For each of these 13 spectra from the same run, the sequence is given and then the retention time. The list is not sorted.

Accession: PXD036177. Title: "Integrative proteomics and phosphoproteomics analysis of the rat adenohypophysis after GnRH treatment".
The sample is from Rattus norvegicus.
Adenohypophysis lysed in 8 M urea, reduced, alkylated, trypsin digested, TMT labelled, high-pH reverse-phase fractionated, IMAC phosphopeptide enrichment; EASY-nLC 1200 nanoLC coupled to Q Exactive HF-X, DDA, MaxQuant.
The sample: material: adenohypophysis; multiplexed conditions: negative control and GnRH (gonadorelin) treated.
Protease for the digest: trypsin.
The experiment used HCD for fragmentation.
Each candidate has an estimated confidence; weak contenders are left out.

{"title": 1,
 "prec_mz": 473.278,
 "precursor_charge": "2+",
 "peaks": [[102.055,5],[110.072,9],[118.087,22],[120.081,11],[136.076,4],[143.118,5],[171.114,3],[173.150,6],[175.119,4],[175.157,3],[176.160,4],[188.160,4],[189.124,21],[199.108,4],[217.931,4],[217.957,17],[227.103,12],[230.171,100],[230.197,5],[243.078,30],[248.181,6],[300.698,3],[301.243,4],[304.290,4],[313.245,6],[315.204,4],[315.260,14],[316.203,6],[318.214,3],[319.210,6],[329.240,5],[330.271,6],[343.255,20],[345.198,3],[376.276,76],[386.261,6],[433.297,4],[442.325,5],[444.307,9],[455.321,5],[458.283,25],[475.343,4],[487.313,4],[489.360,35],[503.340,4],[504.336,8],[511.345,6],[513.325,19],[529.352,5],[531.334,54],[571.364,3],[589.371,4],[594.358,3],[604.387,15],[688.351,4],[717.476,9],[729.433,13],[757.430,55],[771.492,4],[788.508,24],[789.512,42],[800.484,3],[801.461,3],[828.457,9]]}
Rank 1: [TMT6plex]-ITSPEAV
Estimated confidence: 95%
Ions assigned:
230.17 tag ion
757.43 b5
531.33 b3
118.09 y1
189.12 y2
343.26 b1
513.33 b3-H2O
315.26 a1
729.43 a5
828.46 b6
444.31 b2
102.06 immonium E
503.34 a3
171.11 y2-H2O
Elution time: 32.1 minutes

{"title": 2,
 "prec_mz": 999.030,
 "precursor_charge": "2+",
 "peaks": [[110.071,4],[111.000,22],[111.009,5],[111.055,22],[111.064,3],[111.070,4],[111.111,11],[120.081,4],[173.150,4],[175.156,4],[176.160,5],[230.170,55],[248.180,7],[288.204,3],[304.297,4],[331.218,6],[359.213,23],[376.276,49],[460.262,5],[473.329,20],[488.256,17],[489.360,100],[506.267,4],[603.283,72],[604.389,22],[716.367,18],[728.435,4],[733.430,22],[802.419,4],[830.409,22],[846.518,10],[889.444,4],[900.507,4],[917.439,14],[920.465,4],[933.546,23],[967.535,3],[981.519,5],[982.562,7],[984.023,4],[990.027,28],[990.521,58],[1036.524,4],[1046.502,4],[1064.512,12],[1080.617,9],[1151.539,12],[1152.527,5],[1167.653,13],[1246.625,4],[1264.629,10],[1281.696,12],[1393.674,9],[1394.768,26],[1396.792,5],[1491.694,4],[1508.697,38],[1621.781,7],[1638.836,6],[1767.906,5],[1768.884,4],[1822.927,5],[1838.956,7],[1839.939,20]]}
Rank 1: [TMT6plex]-EEDLNSFSIEDLK[TMT6plex]
Estimated confidence: 99%
Ions assigned:
489.36 y2
603.28 b3
990.52 precursor-NH3 2+
230.17 tag ion
376.28 y1
1508.70 b11
990.03 precursor-H2O 2+
1394.77 y10
933.55 y6
359.21 b1
604.39 y3
830.41 b5
733.43 y4
716.37 b4
488.26 b2
917.44 b6
1167.65 y8
1151.54 b8
1281.70 y9
1064.51 b7
846.52 y5
1264.63 b9
1080.62 y7
1393.67 b10
1621.78 b12
331.22 a1
1638.84 y12
460.26 a2
1046.50 b7-H2O
889.44 a6
1246.63 b9-H2O
802.42 a5
120.08 immonium F
Elution time: 47.6 minutes

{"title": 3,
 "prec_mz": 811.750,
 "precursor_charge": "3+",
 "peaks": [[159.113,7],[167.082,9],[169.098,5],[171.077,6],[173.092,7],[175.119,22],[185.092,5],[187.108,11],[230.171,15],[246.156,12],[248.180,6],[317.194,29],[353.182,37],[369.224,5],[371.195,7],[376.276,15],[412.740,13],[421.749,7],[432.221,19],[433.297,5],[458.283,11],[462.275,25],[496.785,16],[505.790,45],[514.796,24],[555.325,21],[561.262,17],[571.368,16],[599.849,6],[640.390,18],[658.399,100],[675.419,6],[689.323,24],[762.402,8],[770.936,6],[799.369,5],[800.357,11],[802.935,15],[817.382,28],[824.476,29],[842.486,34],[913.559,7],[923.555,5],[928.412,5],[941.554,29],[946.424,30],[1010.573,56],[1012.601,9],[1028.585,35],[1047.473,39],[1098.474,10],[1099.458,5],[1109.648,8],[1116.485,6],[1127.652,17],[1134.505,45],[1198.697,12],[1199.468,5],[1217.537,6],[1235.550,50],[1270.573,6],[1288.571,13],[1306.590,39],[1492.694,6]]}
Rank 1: [TMT6plex]-LDLSPSVSVATSTEQQEDAAR
Estimated confidence: 99%
Ions assigned:
658.40 b4
1010.57 b8-H2O
1235.55 y11
1134.51 y10
1306.59 y12
1047.47 y9
1028.59 b8
842.49 b6
946.42 y8
824.48 b6-H2O
317.19 y3
941.55 b7
817.38 y7
689.32 y6
175.12 y1
432.22 y4
640.39 b4-H2O
1127.65 b9
561.26 y5
571.37 b3
230.17 tag ion
1288.57 y12-H2O
246.16 y2
1198.70 b10
187.11 int SV
458.28 b2
800.36 y7-NH3
167.08 int SP-H2O
1109.65 b9-H2O
173.09 int AT
159.11 int SV-CO
913.56 a7
371.20 int SPSV
1492.69 y14
1217.54 y11-H2O
1116.49 y10-H2O
169.10 int SV-H2O
185.09 int SP
799.37 y7-H2O
928.41 y8-H2O
Elution time: 42.1 minutes

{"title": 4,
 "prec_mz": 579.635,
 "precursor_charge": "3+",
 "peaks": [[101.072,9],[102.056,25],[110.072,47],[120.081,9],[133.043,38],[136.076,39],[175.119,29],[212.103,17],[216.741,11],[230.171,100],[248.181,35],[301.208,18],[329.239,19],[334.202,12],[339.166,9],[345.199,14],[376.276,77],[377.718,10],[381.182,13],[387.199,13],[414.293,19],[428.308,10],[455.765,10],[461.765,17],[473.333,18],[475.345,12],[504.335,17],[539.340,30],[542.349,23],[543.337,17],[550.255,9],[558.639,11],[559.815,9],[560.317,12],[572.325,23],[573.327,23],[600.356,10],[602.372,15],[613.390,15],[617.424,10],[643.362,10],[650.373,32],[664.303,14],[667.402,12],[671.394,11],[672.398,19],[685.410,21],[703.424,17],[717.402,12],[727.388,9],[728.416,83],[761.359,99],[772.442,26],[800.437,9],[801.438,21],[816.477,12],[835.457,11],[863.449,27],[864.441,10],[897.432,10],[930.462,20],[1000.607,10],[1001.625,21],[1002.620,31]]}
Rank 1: [TMT6plex]-AISTTC[Carbamidomethyl]IPNYPDR
Estimated confidence: 99%
Ions assigned:
230.17 tag ion
761.36 y6
136.08 immonium Y
133.04 immonium C(cam)
175.12 y1
863.45 b6
685.41 b5-H2O
414.29 b2
473.33 a3
301.21 b1
703.42 b5
602.37 b4
664.30 y5
381.18 y6 2+
387.20 y3
835.46 a6
550.26 y4
Elution time: 34.0 minutes

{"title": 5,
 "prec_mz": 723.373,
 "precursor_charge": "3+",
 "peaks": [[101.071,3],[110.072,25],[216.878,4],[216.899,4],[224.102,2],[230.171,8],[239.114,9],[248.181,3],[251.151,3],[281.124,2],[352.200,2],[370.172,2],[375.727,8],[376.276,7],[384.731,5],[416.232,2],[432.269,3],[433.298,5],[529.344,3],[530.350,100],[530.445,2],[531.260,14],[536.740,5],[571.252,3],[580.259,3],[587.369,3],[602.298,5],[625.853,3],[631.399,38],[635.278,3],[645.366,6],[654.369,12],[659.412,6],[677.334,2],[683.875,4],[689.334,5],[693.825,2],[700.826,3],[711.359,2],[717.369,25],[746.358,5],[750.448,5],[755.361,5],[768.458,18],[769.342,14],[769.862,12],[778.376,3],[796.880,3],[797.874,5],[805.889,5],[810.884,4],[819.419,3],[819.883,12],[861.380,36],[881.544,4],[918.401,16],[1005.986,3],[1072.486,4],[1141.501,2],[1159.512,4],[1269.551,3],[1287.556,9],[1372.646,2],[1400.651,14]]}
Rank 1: [TMT6plex]-GEDASGDGPGSQLHTPGK[TMT6plex]
Estimated confidence: 99%
Ions assigned:
530.35 y3
631.40 y4
861.38 b7
717.37 precursor-H2O 3+
110.07 immonium H
768.46 y5
918.40 b8
1400.65 b13
531.26 b3
654.37 y11 2+
819.88 b15 2+
1287.56 b12
239.11 int HT
375.73 y5-H2O 2+
230.17 tag ion
376.28 y1
645.37 y11-H2O 2+
384.73 y5 2+
602.30 b4
750.45 y5-H2O
433.30 y2
746.36 b6
689.33 b5
1159.51 b11
881.54 y6
1072.49 b10
810.88 b15-H2O 2+
625.85 y10 2+
101.07 immonium Q
1269.55 b12-H2O
432.27 y6-H2O 2+
819.42 y15 2+
251.15 int LH
352.20 int LHT
416.23 b2
370.17 int PGSQ
1141.50 b11-H2O
Elution time: 21.9 minutes

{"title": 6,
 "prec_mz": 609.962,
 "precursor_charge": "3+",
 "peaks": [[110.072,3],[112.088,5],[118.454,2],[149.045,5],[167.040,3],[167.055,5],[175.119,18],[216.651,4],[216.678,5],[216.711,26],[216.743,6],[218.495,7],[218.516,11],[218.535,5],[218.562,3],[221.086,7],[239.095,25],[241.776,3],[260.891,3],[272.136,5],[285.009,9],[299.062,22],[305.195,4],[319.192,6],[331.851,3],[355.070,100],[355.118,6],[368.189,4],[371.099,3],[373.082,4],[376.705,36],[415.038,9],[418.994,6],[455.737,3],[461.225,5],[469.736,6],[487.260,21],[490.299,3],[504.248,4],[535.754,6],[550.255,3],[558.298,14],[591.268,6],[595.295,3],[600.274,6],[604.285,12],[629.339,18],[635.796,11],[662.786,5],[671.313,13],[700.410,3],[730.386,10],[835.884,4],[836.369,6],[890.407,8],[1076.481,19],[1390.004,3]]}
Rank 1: [TMT6plex]-RNHDGEC[Carbamidomethyl]TAAPTNR
Estimated confidence: 99%
Ions assigned:
376.71 b4 2+
487.26 y4
1076.48 y10
175.12 y1
629.34 y6
558.30 y5
671.31 b10 2+
604.29 precursor-NH3 3+
635.80 b9 2+
730.39 y7
890.41 y8
591.27 b8-H2O 2+
469.74 b6 2+
319.19 b3 2+
600.27 b8 2+
461.23 b6-NH3 2+
112.09 immonium R-NH3
272.14 y2-NH3
368.19 b4-NH3 2+
110.07 immonium H
Elution time: 5.2 minutes

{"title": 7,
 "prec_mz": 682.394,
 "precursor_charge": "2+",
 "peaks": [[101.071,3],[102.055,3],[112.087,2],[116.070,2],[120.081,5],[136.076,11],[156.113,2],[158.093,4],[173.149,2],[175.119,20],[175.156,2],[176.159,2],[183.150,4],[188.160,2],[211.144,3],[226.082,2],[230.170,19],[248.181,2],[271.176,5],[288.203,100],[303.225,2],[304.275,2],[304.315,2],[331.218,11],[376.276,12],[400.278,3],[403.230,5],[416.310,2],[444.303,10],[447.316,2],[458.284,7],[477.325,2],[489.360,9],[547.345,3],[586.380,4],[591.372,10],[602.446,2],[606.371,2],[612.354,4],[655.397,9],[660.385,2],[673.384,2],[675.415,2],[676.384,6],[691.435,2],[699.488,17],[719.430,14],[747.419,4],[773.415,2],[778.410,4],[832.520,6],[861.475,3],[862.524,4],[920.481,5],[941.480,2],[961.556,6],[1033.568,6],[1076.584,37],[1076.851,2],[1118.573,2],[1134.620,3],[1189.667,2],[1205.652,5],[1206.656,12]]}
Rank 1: [TMT6plex]-TLFQLEDLR
Estimated confidence: 99%
Ions assigned:
288.20 y2
1076.58 b7
175.12 y1
230.17 tag ion
719.43 b4
331.22 b1
444.30 b2
591.37 b3
1033.57 y8
961.56 b6
832.52 b5
120.08 immonium F
271.18 y2-NH3
920.48 y7
403.23 y3
158.09 y1-NH3
102.06 immonium E
101.07 immonium Q
303.23 a1
416.31 a2
1189.67 b8
673.38 precursor-H2O 2+
773.42 y6
112.09 immonium R-NH3
691.44 a4
Elution time: 47.7 minutes

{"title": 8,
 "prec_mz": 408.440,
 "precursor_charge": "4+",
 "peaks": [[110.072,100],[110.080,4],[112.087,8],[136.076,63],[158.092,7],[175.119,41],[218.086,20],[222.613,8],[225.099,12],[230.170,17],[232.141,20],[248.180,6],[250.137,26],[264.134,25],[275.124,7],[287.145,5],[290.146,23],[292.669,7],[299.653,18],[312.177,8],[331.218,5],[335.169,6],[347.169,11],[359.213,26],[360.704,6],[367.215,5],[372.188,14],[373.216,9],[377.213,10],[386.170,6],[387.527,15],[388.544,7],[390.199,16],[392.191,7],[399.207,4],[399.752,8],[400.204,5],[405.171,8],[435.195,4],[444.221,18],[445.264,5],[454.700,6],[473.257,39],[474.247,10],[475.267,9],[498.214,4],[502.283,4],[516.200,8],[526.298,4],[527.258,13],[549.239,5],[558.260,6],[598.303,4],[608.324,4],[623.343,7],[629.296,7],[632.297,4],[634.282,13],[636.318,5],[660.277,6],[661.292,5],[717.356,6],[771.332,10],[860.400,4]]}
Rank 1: [TMT6plex]-ENYSHHTQDDR
Estimated confidence: 99%
Ions assigned:
110.07 immonium H
136.08 immonium Y
175.12 y1
473.26 b2
359.21 b1
290.15 y2
230.17 tag ion
634.28 y5
225.10 int SH
771.33 y6
405.17 y3
112.09 immonium R-NH3
516.20 y4-NH3
158.09 y1-NH3
275.12 int HH
454.70 y7 2+
386.17 y6 2+
331.22 a1
445.26 a2
636.32 b3
608.32 a3
860.40 b5
498.21 y8 2+
Elution time: 5.3 minutes

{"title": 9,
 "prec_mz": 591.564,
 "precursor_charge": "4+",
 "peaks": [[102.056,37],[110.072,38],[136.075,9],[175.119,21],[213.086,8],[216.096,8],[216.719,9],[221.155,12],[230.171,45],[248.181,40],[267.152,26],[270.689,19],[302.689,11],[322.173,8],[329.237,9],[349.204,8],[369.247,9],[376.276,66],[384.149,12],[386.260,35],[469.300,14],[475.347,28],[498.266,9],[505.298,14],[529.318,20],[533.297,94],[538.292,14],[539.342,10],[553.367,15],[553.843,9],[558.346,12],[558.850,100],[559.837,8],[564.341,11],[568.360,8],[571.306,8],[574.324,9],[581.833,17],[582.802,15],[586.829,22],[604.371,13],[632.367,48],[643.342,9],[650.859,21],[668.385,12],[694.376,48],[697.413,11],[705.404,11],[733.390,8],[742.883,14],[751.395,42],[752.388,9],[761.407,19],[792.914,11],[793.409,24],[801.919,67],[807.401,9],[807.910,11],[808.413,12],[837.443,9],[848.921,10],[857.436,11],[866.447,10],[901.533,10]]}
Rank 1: [TMT6plex]-VGM[Oxidation]VETNSQDRPVDDVK[TMT6plex]
Estimated confidence: 99%
Ions assigned:
533.30 b3
801.92 y12 2+
376.28 y1
632.37 b4
694.38 y10 2+
230.17 tag ion
751.40 y11 2+
102.06 immonium E
386.26 b2
475.35 y2
793.41 y12-NH3 2+
586.83 y8 2+
650.86 y9 2+
529.32 y7 2+
761.41 b5
742.88 y11-NH3 2+
469.30 b3-CH4SO
505.30 a3
604.37 a4
697.41 b5-CH4SO
705.40 y4
857.44 y13-H2O 2+
792.91 y12-H2O 2+
901.53 y6
866.45 y13 2+
329.24 b1
Elution time: 25.6 minutes

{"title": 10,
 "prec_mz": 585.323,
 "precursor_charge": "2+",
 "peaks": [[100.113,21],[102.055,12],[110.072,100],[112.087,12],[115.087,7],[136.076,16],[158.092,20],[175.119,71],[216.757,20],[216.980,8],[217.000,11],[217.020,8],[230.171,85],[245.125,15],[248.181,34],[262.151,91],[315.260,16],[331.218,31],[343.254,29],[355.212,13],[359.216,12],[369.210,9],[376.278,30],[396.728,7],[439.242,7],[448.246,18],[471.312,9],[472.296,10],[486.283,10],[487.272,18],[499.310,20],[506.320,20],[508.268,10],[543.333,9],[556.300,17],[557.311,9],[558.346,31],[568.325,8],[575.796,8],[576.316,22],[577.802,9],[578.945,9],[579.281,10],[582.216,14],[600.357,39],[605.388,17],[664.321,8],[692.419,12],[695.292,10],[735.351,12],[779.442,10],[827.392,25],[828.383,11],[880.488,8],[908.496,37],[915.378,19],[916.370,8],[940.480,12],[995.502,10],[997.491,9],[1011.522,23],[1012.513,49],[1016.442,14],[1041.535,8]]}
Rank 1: [TMT6plex]-LYVSSESR
Estimated confidence: 99%
Ions assigned:
262.15 y2
230.17 tag ion
175.12 y1
908.50 b6
343.25 b1
827.39 y7
576.32 precursor-H2O 2+
506.32 b2
158.09 y1-NH3
605.39 b3
136.08 immonium Y
315.26 a1
245.13 y2-NH3
692.42 b4
102.06 immonium E
112.09 immonium R-NH3
664.32 y6
Further peaks fit a co-eluting peptide: [TMT6plex]-ELAGHTGYLSC[Carbamidomethyl]C[Carbamidomethyl]R [z=3] - b2 472.30, b3 543.33, y4 582.22, b4 600.36, y7 915.38
Elution time: 22.9 minutes

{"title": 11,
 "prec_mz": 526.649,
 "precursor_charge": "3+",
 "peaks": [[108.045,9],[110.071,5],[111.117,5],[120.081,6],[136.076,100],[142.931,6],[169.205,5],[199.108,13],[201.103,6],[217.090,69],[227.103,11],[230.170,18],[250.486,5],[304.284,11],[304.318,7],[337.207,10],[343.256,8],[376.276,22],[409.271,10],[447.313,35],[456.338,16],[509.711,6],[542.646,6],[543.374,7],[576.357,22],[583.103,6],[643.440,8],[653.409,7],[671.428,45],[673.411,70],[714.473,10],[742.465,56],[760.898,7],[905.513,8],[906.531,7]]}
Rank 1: [TMT6plex]-IISQAYPEAK[TMT6plex]
Estimated confidence: 99%
Ions assigned:
136.08 immonium Y
673.41 y4
742.47 b5
671.43 b4
447.31 y2
576.36 y3
376.28 y1
230.17 tag ion
456.34 b2
199.11 int PE-CO
227.10 int PE
714.47 a5
337.21 y4 2+
343.26 b1
653.41 b4-H2O
543.37 b3
Elution time: 59.7 minutes

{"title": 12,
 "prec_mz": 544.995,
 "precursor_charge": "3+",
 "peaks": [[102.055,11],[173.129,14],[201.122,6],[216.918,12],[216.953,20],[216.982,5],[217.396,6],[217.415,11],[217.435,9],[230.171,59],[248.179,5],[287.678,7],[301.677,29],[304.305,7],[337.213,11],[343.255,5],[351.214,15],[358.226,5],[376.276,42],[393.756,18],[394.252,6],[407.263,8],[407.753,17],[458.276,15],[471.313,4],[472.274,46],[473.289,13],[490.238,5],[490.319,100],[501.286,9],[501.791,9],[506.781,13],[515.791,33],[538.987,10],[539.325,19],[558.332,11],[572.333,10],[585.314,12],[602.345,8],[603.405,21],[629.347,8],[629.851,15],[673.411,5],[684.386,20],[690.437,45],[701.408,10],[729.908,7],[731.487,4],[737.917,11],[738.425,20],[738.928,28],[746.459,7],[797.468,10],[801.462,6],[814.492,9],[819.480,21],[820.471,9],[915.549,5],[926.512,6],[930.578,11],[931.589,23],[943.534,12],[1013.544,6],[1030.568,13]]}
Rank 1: [TMT6plex]-RSEVLESLNK[TMT6plex]
Estimated confidence: 99%
Ions assigned:
490.32 y2
230.17 tag ion
472.27 b6 2+
690.44 y4
376.28 y1
515.79 b7 2+
301.68 b3 2+
603.41 y3
819.48 y5
684.39 b4-NH3
539.33 precursor-NH3 3+
407.75 b5 2+
351.21 b4 2+
458.28 y6-NH3 2+
173.13 int SL-CO
1030.57 b7
506.78 b7-H2O 2+
473.29 y2-NH3
585.31 b3-NH3
943.53 b6
102.06 immonium E
337.21 y4-NH3 2+
701.41 b4
797.47 b5-NH3
538.99 precursor-H2O 3+
572.33 b8 2+
814.49 b5
629.35 b9 2+
602.35 b3
1013.54 b7-NH3
801.46 y5-H2O
201.12 int SL
926.51 b6-NH3
915.55 y6-NH3
673.41 y4-NH3
Elution time: 28.7 minutes

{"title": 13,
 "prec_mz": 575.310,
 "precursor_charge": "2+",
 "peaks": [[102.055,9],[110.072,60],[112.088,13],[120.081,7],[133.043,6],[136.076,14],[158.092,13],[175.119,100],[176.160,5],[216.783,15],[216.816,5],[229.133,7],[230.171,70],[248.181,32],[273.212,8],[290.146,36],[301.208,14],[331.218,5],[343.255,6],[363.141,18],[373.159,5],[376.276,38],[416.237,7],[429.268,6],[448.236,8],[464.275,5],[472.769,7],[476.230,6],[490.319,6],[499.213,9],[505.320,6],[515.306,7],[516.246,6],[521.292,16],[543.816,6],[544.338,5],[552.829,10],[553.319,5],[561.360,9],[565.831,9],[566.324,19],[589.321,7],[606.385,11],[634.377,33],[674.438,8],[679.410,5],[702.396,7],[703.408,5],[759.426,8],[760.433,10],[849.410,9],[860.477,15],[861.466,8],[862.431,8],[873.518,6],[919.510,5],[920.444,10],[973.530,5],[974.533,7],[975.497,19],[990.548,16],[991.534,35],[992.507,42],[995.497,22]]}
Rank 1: [TMT6plex]-AYGLPEDR
Estimated confidence: 98%
Ions assigned:
175.12 y1
230.17 tag ion
290.15 y2
634.38 b4
975.50 b7
521.29 b3
860.48 b6
136.08 immonium Y
301.21 b1
158.09 y1-NH3
112.09 immonium R-NH3
606.39 a4
499.21 y4-NH3
849.41 y7
102.06 immonium E
273.21 a1
516.25 y4
464.28 b2
Elution time: 24.5 minutes